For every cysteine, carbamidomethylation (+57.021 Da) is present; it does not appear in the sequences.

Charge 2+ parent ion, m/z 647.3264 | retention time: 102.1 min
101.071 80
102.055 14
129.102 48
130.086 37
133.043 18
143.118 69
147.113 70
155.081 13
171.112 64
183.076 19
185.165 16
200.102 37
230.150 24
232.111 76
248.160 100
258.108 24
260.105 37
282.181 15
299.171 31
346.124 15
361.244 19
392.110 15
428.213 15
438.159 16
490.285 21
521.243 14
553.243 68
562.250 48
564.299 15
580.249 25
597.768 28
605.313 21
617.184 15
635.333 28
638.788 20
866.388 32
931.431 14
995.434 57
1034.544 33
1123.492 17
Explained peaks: y(1) 147.11 | y(2) 248.16 | y(6) 564.30 | y(7) 635.33 | y(11) 1034.54 | b(2) 260.11 | y(1)-H2O 129.10 | y(1)-NH3 130.09 | y(2)-H2O 230.15 | a(1) 133.04 | a(2) 232.11
Putative IDs: {"CVATNIAGSATTK": 0.90}
Modifications: only the fixed ones | Chemical formula: C52H92N16O20S | Monoisotopic mass: 1292.6395 Da | Explained intensity: 37% | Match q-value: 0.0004 | Precursor neutral mass: 1292.638 Da | Order taken from the database: C1-V2, A3-I6, G8-T11
Likely co-fragmented peptide: VAQENM(+15.99)DEITK (2+, m/z 647.30): b(2) 171.11 | b(3) 299.17 | y(3) 361.24 | b(4) 428.21 | y(4) 490.29 | y(5) 605.31 | y(7) 866.39 | y(8) 995.43 | y(9) 1123.49

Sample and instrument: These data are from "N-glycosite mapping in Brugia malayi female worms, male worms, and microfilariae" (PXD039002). The biological material was derived from Brugia malayi. The digesting enzyme was trypsin. Acquisition was done on Q Exactive.